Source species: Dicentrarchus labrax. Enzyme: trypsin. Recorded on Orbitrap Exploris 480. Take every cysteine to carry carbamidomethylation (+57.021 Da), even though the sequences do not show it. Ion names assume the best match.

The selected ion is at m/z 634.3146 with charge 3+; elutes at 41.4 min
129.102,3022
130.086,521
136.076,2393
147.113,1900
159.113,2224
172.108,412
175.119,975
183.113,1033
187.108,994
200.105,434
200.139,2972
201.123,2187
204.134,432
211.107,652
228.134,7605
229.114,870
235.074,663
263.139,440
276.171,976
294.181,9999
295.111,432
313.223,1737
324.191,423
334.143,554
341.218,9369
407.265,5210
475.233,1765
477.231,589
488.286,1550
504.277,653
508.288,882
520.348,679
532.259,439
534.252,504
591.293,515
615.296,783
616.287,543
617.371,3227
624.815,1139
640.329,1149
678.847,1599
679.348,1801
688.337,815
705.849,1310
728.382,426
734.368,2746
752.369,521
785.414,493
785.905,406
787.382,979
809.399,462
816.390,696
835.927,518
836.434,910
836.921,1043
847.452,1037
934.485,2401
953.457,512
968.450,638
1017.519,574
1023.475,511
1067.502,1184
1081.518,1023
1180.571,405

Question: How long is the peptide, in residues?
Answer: 16 residues.

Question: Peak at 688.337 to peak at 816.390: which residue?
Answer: The gap comes to 128.053. The residue that fits is glutamine (Q), residue mass 128.059.

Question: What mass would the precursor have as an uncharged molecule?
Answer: A neutral mass of 1899.922 Da follows from (m/z − 1.00728) × 3.

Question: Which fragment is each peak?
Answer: 175.119 = y1; 688.337 = y6; 816.390 = y7; 953.457 = y8; 477.231 = y8++; 1067.502 = y9; 534.252 = y9++; 1180.571 = y10; 640.329 = y11++; 705.849 = y12++; 787.382 = y13++; 836.921 = y14++; 211.107 = b2-H2O; 201.123 = a2; 136.076 = imm Y

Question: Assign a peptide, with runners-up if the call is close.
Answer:
- EVVYMVINHQGEQAQR (high, 99%)
Probably mixed in: SVM(ox)SLTESELR, 2+, precursor 634.31. Ions: 187.108 = b2; 334.143 = b3; 504.277 = y4; 734.368 = y6; 847.452 = y7; 934.485 = y8; 1081.518 = y9